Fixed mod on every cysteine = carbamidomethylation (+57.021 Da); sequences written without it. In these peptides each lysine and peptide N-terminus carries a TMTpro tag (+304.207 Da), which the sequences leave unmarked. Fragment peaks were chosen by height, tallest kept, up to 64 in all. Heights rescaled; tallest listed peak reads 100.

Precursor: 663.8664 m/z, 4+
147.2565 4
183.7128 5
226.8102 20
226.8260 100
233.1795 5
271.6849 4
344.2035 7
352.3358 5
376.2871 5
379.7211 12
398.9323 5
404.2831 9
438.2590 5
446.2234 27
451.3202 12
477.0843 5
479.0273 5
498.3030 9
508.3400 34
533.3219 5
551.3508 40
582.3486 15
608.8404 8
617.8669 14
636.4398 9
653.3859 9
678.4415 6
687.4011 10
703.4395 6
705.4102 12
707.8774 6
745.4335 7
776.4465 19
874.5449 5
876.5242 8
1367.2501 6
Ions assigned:
451.3202 y1 +K
508.3400 y2 +G
678.4415 y4 +GL
533.3219 b2 +LD
705.4102 b4 +AT
776.4465 b5 +A
687.4011 b4-H2O
Best hit: LDATAVGGNIWDSLEQGLGK
ID confidence: 0.90
Modified residues: only the fixed ones; Theoretical neutral mass: 2651.4416 Da; Precursor mass error: -1.9 ppm; Bond coverage: 6 of 19; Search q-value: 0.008; Protein match: Uncharacterized protein (Bd0739, Q6MPV1); Neutral mass: 2651.436 Da; Order not shown by the fragments: L1-D2, A3-T4, V6-Q16, G17-L18

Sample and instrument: The material is from Bdellovibrio bacteriovorus HD100. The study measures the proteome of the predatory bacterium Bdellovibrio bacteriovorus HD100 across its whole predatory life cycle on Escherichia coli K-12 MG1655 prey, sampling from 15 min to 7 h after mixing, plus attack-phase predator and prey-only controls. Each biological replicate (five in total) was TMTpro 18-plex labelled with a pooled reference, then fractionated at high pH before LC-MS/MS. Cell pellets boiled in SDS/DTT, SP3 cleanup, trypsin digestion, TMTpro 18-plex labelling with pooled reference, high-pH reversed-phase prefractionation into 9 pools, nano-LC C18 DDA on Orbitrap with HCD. Conditions of this sample: strain: HD100 and K-12 MG1655; material: cell pellet; genotype: wild type; medium: Ca/HEPES buffer. The proteins had been digested by trypsin. MS instrument: Orbitrap Fusion Lumos.